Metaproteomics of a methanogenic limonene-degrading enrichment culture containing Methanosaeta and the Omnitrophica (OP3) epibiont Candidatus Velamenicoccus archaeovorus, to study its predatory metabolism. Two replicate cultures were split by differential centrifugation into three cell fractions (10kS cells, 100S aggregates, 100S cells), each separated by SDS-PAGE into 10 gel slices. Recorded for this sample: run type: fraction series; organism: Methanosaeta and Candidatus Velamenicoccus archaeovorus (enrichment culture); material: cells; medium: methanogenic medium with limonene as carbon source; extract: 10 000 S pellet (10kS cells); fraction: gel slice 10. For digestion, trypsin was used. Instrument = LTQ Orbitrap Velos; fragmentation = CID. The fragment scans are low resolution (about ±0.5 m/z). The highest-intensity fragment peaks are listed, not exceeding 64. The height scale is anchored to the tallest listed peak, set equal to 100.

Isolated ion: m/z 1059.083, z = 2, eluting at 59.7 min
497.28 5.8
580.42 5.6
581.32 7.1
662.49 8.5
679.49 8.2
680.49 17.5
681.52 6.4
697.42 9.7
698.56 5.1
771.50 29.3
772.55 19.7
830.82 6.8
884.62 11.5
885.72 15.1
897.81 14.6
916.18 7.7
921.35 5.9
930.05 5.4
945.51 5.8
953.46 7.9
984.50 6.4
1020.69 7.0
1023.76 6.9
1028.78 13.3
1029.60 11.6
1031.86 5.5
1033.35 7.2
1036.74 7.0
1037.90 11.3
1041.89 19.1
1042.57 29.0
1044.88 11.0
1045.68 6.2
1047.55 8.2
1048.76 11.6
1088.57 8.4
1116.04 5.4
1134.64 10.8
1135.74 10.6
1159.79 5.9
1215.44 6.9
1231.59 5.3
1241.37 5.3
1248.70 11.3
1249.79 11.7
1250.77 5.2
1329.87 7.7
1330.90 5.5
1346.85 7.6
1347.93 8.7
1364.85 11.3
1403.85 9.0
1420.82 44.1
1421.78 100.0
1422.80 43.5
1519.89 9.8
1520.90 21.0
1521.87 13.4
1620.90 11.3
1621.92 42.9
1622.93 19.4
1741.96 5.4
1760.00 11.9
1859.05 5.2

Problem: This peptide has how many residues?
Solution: The peptide has 21 residues.

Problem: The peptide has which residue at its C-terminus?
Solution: The residue is lysine (K).

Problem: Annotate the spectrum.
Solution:
497.28	b5
580.42	b6-H2O
581.32	b6-NH3
679.49	b7-H2O
680.49	b7-NH3
681.52	b7-NH3 iso1
697.42	b7
698.56	b7 iso1
771.50	y8
884.62	y9
1042.57	a11
1047.55	y10
1134.64	y11
1248.70	y12
1403.85	b14
1420.82	y14
1519.89	y15
1620.90	y16
1741.96	b18-NH3

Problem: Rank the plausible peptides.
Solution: VLGNITVGDNSYIGANAVVLK
Estimated probability: 99%
Alternative assignments: none in contention

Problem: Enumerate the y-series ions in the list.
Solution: y8, y9, y10, y11, y12, y14, y15 and y16.

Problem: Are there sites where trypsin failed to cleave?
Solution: The peptide contains none.

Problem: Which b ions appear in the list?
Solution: b5, b7 and b14.